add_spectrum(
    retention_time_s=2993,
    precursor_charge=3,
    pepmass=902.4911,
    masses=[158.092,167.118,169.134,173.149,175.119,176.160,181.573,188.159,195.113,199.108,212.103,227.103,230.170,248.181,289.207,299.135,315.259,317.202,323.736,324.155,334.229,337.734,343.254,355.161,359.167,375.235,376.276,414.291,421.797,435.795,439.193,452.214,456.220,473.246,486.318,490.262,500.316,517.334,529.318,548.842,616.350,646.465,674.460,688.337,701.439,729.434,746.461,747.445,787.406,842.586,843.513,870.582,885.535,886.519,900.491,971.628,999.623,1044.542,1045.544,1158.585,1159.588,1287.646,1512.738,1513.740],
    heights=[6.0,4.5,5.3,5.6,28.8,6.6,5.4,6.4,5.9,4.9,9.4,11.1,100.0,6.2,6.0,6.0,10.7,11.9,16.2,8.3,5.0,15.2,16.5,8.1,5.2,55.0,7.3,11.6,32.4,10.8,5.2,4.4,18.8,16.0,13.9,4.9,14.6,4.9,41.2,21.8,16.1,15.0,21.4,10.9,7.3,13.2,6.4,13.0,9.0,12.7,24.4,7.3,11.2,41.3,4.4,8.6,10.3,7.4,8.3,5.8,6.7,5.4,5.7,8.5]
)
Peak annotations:
175.119 → y1
473.246 → y4
688.337 → y6
787.406 → y7
900.491 → y8
1044.542 → y10
1158.585 → y11
1512.738 → y14
317.202 → b1
674.460 → b2
337.734 → b2 2+
870.582 → b4
435.795 → b4 2+
999.623 → b5
500.316 → b5 2+
548.842 → b6 2+
158.092 → y1-NH3
359.167 → y3-NH3
456.220 → y4-NH3
289.207 → a1
646.465 → a2
842.586 → a4
971.628 → a5
299.135 → internal PNS
324.155 → internal EPP
355.161 → internal PEQ
452.214 → internal PPEQ
230.170 → intact tag
1045.544 → y10 isotope
1159.588 → y11 isotope
1513.740 → y14 isotope
Likeliest peptide: [TMT6plex]-SK[TMT6plex]PVEPPPEQNGSIVSQPNSR (99%)
Theoretical neutral mass: 2704.4550 Da | Intensity explained: 49% | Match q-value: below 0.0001 | Protein: Synaptosomal-associated protein 29 (Snap29, Q9ERB0) | Observed mass: 2704.451 Da

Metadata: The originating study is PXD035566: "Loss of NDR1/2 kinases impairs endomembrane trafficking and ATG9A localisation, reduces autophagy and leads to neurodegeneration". Taxon: Mus musculus. Proteins were proteolysed with trypsin. Instrument: Orbitrap Eclipse; fragmentation: HCD.